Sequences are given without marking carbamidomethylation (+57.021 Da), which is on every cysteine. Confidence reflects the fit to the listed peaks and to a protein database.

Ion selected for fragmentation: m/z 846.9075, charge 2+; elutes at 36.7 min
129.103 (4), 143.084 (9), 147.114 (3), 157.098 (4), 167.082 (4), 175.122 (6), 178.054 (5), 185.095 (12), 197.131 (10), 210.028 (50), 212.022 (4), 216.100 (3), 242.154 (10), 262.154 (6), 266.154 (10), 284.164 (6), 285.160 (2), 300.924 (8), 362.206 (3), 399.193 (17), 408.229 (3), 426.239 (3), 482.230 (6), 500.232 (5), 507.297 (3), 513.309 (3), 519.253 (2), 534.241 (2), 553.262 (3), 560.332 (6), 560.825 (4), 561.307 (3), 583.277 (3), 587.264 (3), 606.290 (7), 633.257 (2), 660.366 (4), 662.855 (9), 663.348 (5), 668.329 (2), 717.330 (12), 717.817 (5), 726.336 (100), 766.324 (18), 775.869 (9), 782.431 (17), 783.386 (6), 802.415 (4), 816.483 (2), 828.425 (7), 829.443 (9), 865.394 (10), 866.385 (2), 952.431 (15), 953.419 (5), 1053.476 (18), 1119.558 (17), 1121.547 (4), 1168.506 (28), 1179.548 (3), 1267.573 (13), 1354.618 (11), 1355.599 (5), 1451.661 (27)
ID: AAVPSVDTSVCSQESR [confident]
Theoretical neutral mass: 1691.7785 Da | Precursor error: +13.0 ppm | Cleavages seen: 13 of 15 | Protein: Thiol peroxidase (tpx, A0A291KH58) | Protein's organism: Brochothrix thermosphacta | Termini: one end was not made by the enzyme | Order not shown by the fragments: Q13-E14
Interpreted peaks:
mz,ion
175.12,y1
262.15,y2
519.25,y4
606.29,y5
766.32,y6
865.39,y7
952.43,y8
1053.48,y9
1168.51,y10
1267.57,y11
1354.62,y12
1451.66,y13
726.34,y13^2
775.87,y14^2
143.08,b2
242.15,b3
426.24,b5
828.43,b9
717.33,y13-H2O^2
717.82,y13-NH3^2
408.23,b5-H2O
507.30,b6-H2O
157.10,PS-CO internal
167.08,PS-H2O internal
185.10,PS internal
197.13,VP internal
216.10,SQ internal
266.15,VPS-H2O internal
284.16,VPS internal
399.19,PSVD internal

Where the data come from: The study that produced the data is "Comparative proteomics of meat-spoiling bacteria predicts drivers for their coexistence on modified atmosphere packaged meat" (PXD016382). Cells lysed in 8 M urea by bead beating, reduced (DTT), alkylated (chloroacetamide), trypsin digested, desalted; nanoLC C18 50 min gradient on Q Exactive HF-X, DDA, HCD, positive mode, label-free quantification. Experimental condition: material: bacterial cells; medium: meat simulation medium; time: exponential growth phase. The proteins were cleaved with trypsin. Fragmentation: HCD; instrument: Q Exactive HF-X.